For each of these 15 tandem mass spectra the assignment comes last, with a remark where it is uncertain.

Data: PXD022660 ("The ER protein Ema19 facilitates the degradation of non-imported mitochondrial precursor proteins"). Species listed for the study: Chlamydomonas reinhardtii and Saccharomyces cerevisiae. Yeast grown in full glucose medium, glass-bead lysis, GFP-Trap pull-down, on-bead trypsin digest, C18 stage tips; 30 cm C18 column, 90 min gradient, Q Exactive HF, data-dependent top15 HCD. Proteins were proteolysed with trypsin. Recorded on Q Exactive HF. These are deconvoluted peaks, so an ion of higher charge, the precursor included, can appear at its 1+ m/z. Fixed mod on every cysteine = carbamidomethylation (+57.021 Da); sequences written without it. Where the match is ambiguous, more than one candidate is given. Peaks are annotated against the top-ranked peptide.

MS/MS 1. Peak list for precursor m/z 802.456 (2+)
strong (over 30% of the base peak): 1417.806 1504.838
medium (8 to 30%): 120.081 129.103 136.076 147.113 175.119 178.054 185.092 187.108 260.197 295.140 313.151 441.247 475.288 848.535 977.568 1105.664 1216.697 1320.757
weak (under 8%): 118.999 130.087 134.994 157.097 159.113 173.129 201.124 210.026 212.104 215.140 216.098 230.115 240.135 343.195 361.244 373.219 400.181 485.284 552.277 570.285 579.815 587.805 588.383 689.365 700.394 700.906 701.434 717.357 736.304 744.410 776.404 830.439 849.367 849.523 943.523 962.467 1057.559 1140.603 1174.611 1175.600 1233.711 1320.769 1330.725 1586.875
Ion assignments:
147.113 → y1 +K
260.197 → y2 +L
361.244 → y3 +T
475.288 → y4 +N
977.568 → y8
1105.664 → y9 +K
1233.711 → y10 +Q
1320.757 → y11 +S
1417.806 → y12 +P
1504.838 → y13 +S
187.108 → b2 +VS
129.103 → y1-H2O
130.087 → y1-NH3
1216.697 → y10-NH3
744.410 → y13-NH3(2+)
159.113 → a2
157.097 → int SP-CO
185.092 → int SP
215.140 → int TL
216.098 → int SQ
295.140 → int PSQ-H2O
313.151 → int PSQ
400.181 → int SPSQ
441.247 → int PSQK
570.285 → int PSQKE
717.357 → int PSQKEF
120.081 → imm. F
Hits:
#1 VSPSQKEFLLNTLK [high]
Calculated monoisotopic mass: 1602.8981 Da; Intensity explained: 68%

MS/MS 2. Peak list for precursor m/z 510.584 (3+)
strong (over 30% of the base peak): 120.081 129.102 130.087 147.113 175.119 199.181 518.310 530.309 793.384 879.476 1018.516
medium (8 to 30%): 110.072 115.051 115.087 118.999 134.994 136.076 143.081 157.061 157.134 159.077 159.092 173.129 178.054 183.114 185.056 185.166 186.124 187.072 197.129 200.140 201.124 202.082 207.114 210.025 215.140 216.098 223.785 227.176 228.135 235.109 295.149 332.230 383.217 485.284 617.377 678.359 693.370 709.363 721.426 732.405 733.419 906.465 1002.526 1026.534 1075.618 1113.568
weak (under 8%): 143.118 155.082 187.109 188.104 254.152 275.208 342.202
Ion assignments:
147.113 → y1 +K
275.208 → y2 +K
332.230 → y3 +G
518.310 → y4 +W
617.377 → y5 +V
732.405 → y6 +D
879.476 → y7 +F
1026.534 → y8 +F
1113.568 → y9 +S
202.082 → b2 +SN
129.102 → y1-H2O
130.087 → y1-NH3
185.056 → b2-NH3
120.081 → imm. F
159.092 → imm. W
Hits:
#1 SNNTSFFDVWGKK [high]
Calculated monoisotopic mass: 1528.7310 Da; Intensity explained: 38%

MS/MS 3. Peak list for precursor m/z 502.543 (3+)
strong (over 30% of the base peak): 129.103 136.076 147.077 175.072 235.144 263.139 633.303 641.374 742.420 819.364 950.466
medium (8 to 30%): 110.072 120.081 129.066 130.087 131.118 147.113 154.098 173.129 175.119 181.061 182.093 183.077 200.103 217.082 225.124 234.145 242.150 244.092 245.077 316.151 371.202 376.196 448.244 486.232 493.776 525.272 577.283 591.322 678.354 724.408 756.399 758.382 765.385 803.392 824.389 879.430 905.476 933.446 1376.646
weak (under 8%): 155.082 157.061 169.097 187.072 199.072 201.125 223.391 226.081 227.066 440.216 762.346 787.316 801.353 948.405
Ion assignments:
147.113 → y1 +K
234.145 → y2 +S
371.202 → y3 +H
486.232 → y4 +D
633.303 → y5 +F
762.346 → y6 +E
819.364 → y7 +G
948.405 → y8 +E
200.103 → b2 +AQ
129.103 → y1-H2O
130.087 → y1-NH3
801.353 → y7-H2O
182.093 → b2-H2O
183.077 → b2-NH3
110.072 → imm. H
120.081 → imm. F
Hits:
#1 AQDENEGEFDHSK [high]
Calculated monoisotopic mass: 1504.6066 Da; Intensity explained: 24%

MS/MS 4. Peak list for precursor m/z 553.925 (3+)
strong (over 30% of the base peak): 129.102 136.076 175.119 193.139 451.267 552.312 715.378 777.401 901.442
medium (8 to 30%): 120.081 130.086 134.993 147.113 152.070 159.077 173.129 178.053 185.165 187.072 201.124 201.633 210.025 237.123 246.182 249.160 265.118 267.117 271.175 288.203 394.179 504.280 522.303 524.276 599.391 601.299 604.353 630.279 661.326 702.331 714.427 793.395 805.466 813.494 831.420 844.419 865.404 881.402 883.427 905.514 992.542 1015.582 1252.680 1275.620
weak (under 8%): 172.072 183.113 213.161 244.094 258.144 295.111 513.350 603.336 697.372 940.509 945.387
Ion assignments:
175.119 → y1 +R
288.203 → y2 +L
451.267 → y3 +Y
552.312 → y4 +T
715.378 → y5 +Y
844.419 → y6 +E
901.442 → y7 +G
172.072 → b2 +NG
630.279 → b6
945.387 → b9 +EGE
271.175 → y2-NH3
697.372 → y5-H2O
883.427 → y7-H2O
159.077 → int EG-CO
187.072 → int EG
237.123 → int YT-CO
244.094 → int NE
265.118 → int YT
136.076 → imm. Y
Hits:
#1 NGSKNEEGEYTYLR [high]
Calculated monoisotopic mass: 1658.7536 Da; Intensity explained: 45%

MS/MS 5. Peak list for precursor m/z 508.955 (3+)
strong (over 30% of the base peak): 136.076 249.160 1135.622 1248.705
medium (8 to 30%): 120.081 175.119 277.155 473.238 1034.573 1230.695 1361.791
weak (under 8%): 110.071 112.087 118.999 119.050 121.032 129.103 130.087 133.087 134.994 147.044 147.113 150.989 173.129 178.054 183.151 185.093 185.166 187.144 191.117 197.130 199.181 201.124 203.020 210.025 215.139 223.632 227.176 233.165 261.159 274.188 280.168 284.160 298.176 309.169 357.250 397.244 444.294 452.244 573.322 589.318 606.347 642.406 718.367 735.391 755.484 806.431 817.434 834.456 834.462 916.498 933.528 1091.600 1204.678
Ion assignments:
175.119 → y1 +R
606.347 → y5
735.391 → y6 +E
834.456 → y7 +V
933.528 → y8 +V
1034.573 → y9 +T
1135.622 → y10 +T
1248.705 → y11 +L
1361.791 → y12 +L
277.155 → b2 +YL
589.318 → y5-NH3
718.367 → y6-NH3
817.434 → y7-NH3
916.498 → y8-NH3
1230.695 → y11-H2O
249.160 → a2
173.129 → int TV-CO
187.144 → int LT-CO
197.130 → int LT-H2O
199.181 → int LL-CO
201.124 → int TV
215.139 → int LT
227.176 → int LL
112.087 → imm. R-NH3
120.081 → imm. F
136.076 → imm. Y
Hits:
#1 YLLTTVVEFAGRR [high]
Calculated monoisotopic mass: 1523.8460 Da; Intensity explained: 78%

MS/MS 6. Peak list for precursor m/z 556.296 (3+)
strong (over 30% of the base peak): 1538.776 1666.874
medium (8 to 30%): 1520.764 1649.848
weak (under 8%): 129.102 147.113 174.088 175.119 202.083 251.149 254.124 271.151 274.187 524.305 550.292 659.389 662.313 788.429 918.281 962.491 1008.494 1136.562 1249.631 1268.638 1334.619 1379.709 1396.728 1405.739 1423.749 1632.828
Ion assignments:
147.113 → y1 +K
659.389 → y6
788.429 → y7 +E
1396.728 → y13
271.151 → b2 +NR
524.305 → b4 +PR
1008.494 → b9
1136.562 → b11 +GA
1249.631 → b12 +I
1405.739 → b13 +R
1520.764 → b14 +D
129.102 → y1-H2O
1379.709 → y13-NH3
254.124 → b2-NH3
550.292 → precursor-H2O(3+)
1666.874 → precursor
Hits:
#1 NRPRPSGNEGAIRDK [high]
Calculated monoisotopic mass: 1665.8659 Da; Intensity explained: 60%

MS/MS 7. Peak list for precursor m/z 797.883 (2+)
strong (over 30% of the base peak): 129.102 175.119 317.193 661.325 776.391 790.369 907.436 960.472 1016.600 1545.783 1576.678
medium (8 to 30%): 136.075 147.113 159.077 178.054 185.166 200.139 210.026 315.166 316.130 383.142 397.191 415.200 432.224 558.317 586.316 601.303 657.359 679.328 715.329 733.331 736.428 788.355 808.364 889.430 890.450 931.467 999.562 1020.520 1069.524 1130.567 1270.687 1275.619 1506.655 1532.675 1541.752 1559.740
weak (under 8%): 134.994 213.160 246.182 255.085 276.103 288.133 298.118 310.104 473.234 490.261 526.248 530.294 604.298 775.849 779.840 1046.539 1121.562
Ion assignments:
147.113 → y1 +K
679.328 → y7
808.364 → y8 +E
907.436 → y9 +V
1020.520 → y10 +I
1121.562 → y11 +T
159.077 → b2 +SA
129.102 → y1-H2O
661.325 → y7-H2O
790.369 → y8-H2O
889.430 → y9-H2O
Hits:
#1 SASNNTIVEATTDGSK [fairly high]
Calculated monoisotopic mass: 1593.7482 Da; Intensity explained: 22%

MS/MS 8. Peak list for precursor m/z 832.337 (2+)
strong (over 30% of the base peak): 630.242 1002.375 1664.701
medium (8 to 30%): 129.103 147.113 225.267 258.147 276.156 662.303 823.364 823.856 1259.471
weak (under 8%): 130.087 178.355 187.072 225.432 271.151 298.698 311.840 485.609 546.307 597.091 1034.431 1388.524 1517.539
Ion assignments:
147.113 → y1 +K
276.156 → y2 +E
662.303 → y6
1034.431 → y9 +QED
271.151 → b2 +NR
630.242 → b5 +DED
1002.375 → b8 +QED
1259.471 → b11 +AGE
1388.524 → b12 +E
1517.539 → b13 +E
129.103 → y1-H2O
130.087 → y1-NH3
258.147 → y2-H2O
187.072 → int DA
Hits:
#1 NRDEDQEDAGEEEK [fairly high]
Calculated monoisotopic mass: 1662.6605 Da; Intensity explained: 45%

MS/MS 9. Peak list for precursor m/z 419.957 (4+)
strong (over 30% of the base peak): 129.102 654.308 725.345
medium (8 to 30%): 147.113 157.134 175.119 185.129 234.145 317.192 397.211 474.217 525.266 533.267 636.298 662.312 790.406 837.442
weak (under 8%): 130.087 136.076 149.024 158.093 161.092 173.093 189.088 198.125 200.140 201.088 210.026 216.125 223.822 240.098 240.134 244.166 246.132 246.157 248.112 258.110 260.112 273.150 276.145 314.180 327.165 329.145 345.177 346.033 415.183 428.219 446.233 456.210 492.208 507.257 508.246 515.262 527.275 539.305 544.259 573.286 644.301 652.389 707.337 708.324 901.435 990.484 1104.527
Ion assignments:
175.119 → y1 +R
246.157 → y2 +A
317.192 → y3 +A
446.233 → y4 +E
533.267 → y5 +S
662.312 → y6 +E
790.406 → y7 +K
990.484 → y9 +AE
1104.527 → y10 +N
345.177 → b3 +SKE
173.093 → b3(2+)
474.217 → b4 +E
573.286 → b5 +V
158.093 → y1-NH3
428.219 → y4-H2O
515.262 → y5-H2O
644.301 → y6-H2O
901.435 → y8-H2O
544.259 → y10-NH3(2+)
198.125 → b2-H2O
327.165 → b3-H2O
456.210 → b4-H2O
707.337 → b13-H2O(2+)
Hits:
#1 SKEEVNAEKESEAAR [high]
Calculated monoisotopic mass: 1675.8013 Da; Intensity explained: 29%

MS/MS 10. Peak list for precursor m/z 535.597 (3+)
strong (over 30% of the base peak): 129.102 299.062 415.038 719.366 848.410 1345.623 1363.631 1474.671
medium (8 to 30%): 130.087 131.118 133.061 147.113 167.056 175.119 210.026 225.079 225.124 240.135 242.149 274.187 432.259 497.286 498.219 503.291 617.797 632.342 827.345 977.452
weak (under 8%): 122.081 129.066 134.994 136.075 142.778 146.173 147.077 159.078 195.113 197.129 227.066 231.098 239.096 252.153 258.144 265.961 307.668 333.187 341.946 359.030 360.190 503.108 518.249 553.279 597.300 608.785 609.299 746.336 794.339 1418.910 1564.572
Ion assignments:
175.119 → y1 +R
432.259 → y3 +KE
503.291 → y4 +A
252.153 → y4(2+)
632.342 → y5 +E
719.366 → y6 +S
360.190 → y6(2+)
848.410 → y7 +E
977.452 → y8 +E
553.279 → y9(2+) +K
617.797 → y10(2+) +E
1363.631 → y11 +E
242.149 → b2 +LQ
307.668 → y5-H2O(2+)
608.785 → y10-H2O(2+)
1345.623 → y11-H2O
1474.671 → y12-NH3
225.124 → b2-NH3
240.135 → int EK-H2O
258.144 → int EK
Hits:
#1 LQEEKEESEAKER [high]
Calculated monoisotopic mass: 1603.7689 Da; Intensity explained: 44%

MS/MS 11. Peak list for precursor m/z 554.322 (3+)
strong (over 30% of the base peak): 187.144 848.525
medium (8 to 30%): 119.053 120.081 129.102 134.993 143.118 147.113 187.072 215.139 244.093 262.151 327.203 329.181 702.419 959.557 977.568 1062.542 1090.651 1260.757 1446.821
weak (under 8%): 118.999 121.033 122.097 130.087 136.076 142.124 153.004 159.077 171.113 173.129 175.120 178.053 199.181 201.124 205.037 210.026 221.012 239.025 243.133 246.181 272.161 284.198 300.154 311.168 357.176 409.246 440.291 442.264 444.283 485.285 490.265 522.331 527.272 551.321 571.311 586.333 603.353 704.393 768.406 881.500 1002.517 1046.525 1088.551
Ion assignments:
147.113 → y1 +K
246.181 → y2 +V
409.246 → y3 +Y
522.331 → y4 +I
848.525 → y7 +PTK
977.568 → y8 +E
1090.651 → y9 +L
1260.757 → y11 +GI
1446.821 → y13 +GE
215.139 → b2 +TL
272.161 → b3 +G
571.311 → b6 +EGI
129.102 → y1-H2O
130.087 → y1-NH3
959.557 → y8-H2O
187.144 → a2
143.118 → int LG-CO
159.077 → int GE-CO
171.113 → int LG
187.072 → int GE
243.133 → int LE
244.093 → int GEG
284.198 → int GIL
300.154 → int LGE
327.203 → int PTK
357.176 → int LGEG
603.353 → int PTKIY
702.419 → int PTKIYV
136.076 → imm. Y
Hits:
#1 TLGEGILEPTKIYVK [high]
Calculated monoisotopic mass: 1659.9447 Da; Intensity explained: 67%

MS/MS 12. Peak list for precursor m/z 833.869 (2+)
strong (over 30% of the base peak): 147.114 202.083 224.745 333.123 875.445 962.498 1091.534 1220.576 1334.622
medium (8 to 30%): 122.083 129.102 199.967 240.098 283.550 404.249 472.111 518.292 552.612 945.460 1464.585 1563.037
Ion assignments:
147.114 → y1 +K
404.249 → y3 +KE
518.292 → y4 +N
875.445 → y8
962.498 → y9 +S
1091.534 → y10 +E
1220.576 → y11 +E
1334.622 → y12 +N
202.083 → b2 +NS
333.123 → b3 +M
129.102 → y1-H2O
945.460 → y9-NH3
Hits:
#1 NSMNEESSGNVNKEK [high]
Calculated monoisotopic mass: 1665.7264 Da; Intensity explained: 74%

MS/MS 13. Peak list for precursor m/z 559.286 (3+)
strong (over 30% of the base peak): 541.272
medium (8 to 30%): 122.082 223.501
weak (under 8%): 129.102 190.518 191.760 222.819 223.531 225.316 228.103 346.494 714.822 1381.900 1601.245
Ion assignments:
541.272 → b11(2+)
Hits:
#1 [-17.0265]-QQQRAAAMAAAPHSVR [low]

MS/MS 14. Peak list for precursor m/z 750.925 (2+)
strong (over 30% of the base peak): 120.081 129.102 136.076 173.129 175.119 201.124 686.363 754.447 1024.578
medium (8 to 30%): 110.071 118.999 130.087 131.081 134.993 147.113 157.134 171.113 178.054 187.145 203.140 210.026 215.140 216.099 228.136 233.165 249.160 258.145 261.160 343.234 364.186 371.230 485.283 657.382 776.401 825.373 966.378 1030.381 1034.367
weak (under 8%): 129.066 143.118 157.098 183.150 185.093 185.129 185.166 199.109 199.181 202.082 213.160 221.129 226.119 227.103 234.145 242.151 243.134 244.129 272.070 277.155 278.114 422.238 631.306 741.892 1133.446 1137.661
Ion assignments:
147.113 → y1 +K
754.447 → y7
1024.578 → y10 +GNV
1137.661 → y11 +L
201.124 → b2 +TV
364.186 → b3 +Y
129.102 → y1-H2O
130.087 → y1-NH3
631.306 → b6-NH3
173.129 → a2
422.238 → int PPNL
136.076 → imm. Y
Hits:
#1 TVYLGNVPPNLSVK [fairly high]
Calculated monoisotopic mass: 1499.8348 Da; Intensity explained: 35%

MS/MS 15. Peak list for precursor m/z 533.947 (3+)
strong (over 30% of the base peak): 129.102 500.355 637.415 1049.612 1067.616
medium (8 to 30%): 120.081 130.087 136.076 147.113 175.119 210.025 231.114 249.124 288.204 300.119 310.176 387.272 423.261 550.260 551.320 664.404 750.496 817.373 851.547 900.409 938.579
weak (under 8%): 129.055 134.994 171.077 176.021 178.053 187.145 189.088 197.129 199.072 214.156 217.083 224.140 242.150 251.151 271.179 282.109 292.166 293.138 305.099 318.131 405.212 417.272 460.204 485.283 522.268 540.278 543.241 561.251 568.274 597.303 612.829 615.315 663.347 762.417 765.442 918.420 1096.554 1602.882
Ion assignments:
147.113 → y1 +K
310.176 → y2 +Y
423.261 → y3 +L
551.320 → y4 +Q
664.404 → y5 +I
1096.554 → y9
612.829 → y10(2+) +K
129.102 → y1-H2O
130.087 → y1-NH3
292.166 → y2-H2O
615.315 → b5-H2O
817.373 → b7-H2O
918.420 → b8-H2O
460.204 → b8-NH3(2+)
249.124 → a2
405.212 → int QLY
120.081 → imm. F
136.076 → imm. Y
Hits:
#1 EFVKESDTIQLYK [high]
Calculated monoisotopic mass: 1598.8192 Da; Intensity explained: 28%